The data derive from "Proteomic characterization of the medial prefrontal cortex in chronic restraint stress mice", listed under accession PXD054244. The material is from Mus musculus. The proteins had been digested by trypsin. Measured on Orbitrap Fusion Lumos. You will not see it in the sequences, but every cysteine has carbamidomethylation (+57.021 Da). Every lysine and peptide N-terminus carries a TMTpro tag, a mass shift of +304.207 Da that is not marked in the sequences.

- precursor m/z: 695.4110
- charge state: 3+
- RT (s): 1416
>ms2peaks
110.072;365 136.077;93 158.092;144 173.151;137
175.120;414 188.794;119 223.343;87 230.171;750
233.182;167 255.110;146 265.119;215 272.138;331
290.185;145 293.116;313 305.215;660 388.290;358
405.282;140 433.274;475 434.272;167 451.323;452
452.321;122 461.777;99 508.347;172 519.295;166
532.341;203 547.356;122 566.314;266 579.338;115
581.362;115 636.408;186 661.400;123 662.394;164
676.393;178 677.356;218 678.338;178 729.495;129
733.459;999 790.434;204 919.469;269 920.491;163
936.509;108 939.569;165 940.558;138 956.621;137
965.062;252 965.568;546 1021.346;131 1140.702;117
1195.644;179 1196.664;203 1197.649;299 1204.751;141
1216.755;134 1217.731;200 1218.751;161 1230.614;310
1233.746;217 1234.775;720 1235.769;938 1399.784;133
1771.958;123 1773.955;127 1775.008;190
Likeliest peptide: QVEEEKPGAGK
Certainty: 0.99
Molecular formula: C73[13C]21H157N17[15N]6O28
Error: +0.8 ppm
Bond coverage: 9 of 10
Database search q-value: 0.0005
Species: Mus musculus
Matched peaks: 305.22 cleaved tag, 405.28 a1+, 433.27 b1+, 451.32 y1+, 508.35 y2+, 532.34 b2+, 636.41 y4+, 661.40 b3+, 676.39 b6++, 733.46 y5+, 790.43 b4+, 919.47 b5+